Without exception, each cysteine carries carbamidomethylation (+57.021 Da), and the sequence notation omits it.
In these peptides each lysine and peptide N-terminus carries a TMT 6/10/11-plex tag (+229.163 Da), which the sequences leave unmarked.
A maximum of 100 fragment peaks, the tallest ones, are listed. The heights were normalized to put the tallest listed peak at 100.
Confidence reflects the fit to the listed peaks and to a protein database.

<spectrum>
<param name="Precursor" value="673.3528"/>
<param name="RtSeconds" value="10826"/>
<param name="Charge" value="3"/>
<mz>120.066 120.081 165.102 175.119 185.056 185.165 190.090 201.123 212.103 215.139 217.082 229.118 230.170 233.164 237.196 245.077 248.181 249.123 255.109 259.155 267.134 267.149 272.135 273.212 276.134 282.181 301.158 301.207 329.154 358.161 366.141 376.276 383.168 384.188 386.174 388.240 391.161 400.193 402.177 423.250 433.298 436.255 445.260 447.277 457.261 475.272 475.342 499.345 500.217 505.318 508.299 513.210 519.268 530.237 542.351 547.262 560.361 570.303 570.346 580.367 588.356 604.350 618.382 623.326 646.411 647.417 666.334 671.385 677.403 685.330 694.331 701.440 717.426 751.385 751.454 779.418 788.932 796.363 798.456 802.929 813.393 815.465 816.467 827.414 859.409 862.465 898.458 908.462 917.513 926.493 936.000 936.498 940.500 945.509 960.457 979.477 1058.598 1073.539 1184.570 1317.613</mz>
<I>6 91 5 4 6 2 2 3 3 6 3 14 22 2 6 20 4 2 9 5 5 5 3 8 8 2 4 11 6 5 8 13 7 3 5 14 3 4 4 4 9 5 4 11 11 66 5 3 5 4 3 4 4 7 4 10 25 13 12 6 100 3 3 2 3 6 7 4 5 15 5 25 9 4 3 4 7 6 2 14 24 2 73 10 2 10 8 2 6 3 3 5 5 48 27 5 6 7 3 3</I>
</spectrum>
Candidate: ASSIIDELFQDRFFT
Conf.: 99%
Modifications: only the fixed ones | Elemental formula: C90[13C]4H141N20[15N]O28 | Monoisotopic mass: 2017.0359 Da | Precursor error: +0.3 ppm | Share of listed intensity explained: 71% | From protein: Clusterin (CLU, P10909) | Residues: 183-197 | Protein's organism: Homo sapiens | Observed mass: 2017.037 Da | Residues the ladder does not order: none
Annotation:
588.356	b4
120.081	imm F
816.467	b6
475.272	b3
945.509	b7
960.457	y7
560.361	a4
701.440	b5
813.393	y6
230.170	whole tag
245.077	internal-DE
685.330	y5
802.929	b12^2
229.118	internal-ID
388.240	b2
570.303	y4
570.346	b4-H2O
447.277	a3
457.261	b3-H2O
301.207	b1
547.262	internal-FQDR
276.134	internal-FQ
273.212	a1
1073.539	y8
917.513	a7
120.066	y1
1058.598	b8
796.363	y6-NH3
267.134	y2
358.161	internal-IDE
400.193	internal-QDR
1317.613	y10
391.161	internal-FQD
217.082	internal-DE-CO
272.135	internal-DR
1184.570	y9-H2O
201.123	internal-SI
249.123	y2-H2O
798.456	b6-H2O

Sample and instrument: Organism(s): Homo sapiens. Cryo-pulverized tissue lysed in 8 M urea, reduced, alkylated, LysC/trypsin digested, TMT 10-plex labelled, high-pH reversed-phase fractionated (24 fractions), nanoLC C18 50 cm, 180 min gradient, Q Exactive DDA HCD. Recorded for this sample: material: lung tissue; clinical group: never-smoker lung adenocarcinoma without EGFR or ALK alteration; extract: tryptic peptides, high-pH reversed-phase fraction, global proteome; fraction: 8. Cleaved with trypsin. Instrument and fragmentation method: Q Exactive, HCD.